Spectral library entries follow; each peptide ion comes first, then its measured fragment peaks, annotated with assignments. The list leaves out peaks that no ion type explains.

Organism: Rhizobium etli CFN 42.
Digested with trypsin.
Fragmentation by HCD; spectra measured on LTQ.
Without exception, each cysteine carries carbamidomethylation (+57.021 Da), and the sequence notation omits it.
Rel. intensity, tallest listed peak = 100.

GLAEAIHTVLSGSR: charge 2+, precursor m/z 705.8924
110.072|28.1 <immonium H>
143.119|20.6 <a2+>
171.114|17.6 <b2+>
175.120|72.8 <y1+>
242.151|27.9 <b3+>
442.233|20.9 <b5+>
519.293|13.2 <y5+>
520.798|13.6 <y10++>
618.360|18.7 <y6+>
620.841|19.1 <y12++>
696.892|18.6 <p-H2O++>
719.407|51.2 <y7+>
856.468|100.0 <y8+>
969.556|45.5 <y9+>
1040.593|30.5 <y10+>
1169.635|13.5 <y11+>
Confidence in the match: confident, 99%

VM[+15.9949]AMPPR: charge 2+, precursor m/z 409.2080
158.093|11.0 <y1-NH3+>
175.120|80.0 <y1+>
183.114|65.8 <b2-CH4SO+>
247.112|18.9 <b2+>
272.174|5.6 <y2+>
318.150|19.8 <b3+>
351.215|5.9 <y3-H2O+>
352.200|28.4 <y3-NH3+>
369.226|78.8 <y3+>
377.209|14.8 <p-CH4SO++>
500.268|22.8 <y4+>
571.305|100.0 <y5+>
654.342|38.5 <y6-CH4SO+>
718.339|24.9 <y6+>
Confidence in the match: probable, 95%

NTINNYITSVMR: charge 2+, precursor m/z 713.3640
136.077|19.6 <immonium Y>
175.120|68.3 <y1+>
188.104|18.2 <a2+>
198.089|14.4 <b2-H2O+>
216.099|33.1 <b2+>
311.173|16.5 <b3-H2O+>
492.261|14.0 <y4+>
593.310|32.3 <y5+>
706.396|38.9 <y6+>
869.460|35.8 <y7+>
983.503|39.1 <y8+>
1097.547|100.0 <y9+>
1210.630|31.7 <y10+>
Confidence in the match: confident, 99%